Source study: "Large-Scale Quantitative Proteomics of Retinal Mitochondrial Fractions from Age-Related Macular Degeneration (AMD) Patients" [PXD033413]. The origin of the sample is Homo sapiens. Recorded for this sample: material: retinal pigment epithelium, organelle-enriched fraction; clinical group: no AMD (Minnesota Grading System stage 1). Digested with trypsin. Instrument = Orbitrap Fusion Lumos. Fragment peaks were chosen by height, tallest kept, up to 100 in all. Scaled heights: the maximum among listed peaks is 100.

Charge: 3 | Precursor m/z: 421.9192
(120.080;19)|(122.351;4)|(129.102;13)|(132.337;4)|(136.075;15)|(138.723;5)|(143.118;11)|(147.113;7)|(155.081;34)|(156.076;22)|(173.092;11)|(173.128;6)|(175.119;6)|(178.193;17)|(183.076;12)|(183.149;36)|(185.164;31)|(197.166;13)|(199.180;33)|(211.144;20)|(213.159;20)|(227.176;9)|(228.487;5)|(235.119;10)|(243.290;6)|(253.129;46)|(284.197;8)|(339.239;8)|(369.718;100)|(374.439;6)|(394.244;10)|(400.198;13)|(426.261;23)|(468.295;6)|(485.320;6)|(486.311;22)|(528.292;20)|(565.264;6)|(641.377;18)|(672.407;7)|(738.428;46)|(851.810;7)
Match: EAVILPIKFPH [very high]
Calculated mass: 1262.7387 Da
Precursor error: -2.3 ppm
Matched intensity: 70%
Backbone bonds with an ion: 7 of 10
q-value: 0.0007
Precursor neutral mass: 1262.736 Da
Specificity: one end was not made by the enzyme
Order not fixed by the main ion series: E1-I4
Identified fragments:
Imm-F: 120.080
y1: 156.076
a2: 173.092
b2-H2O: 183.076
internal-LP-CO: 183.149
internal-VI-CO: 185.164
internal-IL-CO: 199.180
internal-LP: 211.144
internal-VI: 213.159
internal-IL: 227.176
y2-H2O: 235.119
y2: 253.129
internal-AVI: 284.197
internal-PIK: 339.239
y6++: 369.718
y3: 400.198
y7++: 426.261
y4: 528.292
y5: 641.377
y6: 738.428